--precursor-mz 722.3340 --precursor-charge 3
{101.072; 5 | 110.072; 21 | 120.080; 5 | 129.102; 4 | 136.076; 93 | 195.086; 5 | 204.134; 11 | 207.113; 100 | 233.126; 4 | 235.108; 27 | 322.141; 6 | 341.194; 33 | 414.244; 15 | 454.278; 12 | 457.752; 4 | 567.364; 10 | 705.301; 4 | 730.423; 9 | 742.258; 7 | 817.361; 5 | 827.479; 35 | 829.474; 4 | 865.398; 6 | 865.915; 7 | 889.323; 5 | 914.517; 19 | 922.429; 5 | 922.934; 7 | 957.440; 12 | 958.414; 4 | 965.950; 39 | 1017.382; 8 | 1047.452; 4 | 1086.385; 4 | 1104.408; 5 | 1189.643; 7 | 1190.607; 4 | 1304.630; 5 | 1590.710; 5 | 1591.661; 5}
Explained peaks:
204.134 y2+ +GK
341.194 y3+ +H
454.278 y4+ +L
567.364 y5+ +L
730.423 y6+ +Y
827.479 y7+ +P
414.244 y7++
914.517 y8+ +S
457.752 y8++
1189.643 y10+ +FQ
865.398 y14++
922.429 y15++ +N
965.950 y16++ +S
235.108 b2+ +AY
322.141 b3+ +S
129.102 y1-H2O+
957.440 y16-NH3++
207.113 a2+
195.086 internal HG
101.072 immonium Q
110.072 immonium H
120.080 immonium F
136.076 immonium Y
922.934 y15++ M+1
First choice: AYSNC[Carbamidomethyl]QHDFQSPYLLHGK (0.99)
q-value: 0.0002 | Source protein: MICOS complex subunit MIC10 (MINOS1, A0A8V0ZF20) | Taxon: Gallus gallus | Order not shown by the fragments: A1-Y2, C5-D8, F9-Q10, G17-K18

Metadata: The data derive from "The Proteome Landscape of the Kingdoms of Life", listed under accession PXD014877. Peptides were produced with trypsin as the protease. Instrument: Q Exactive; fragmentation: HCD.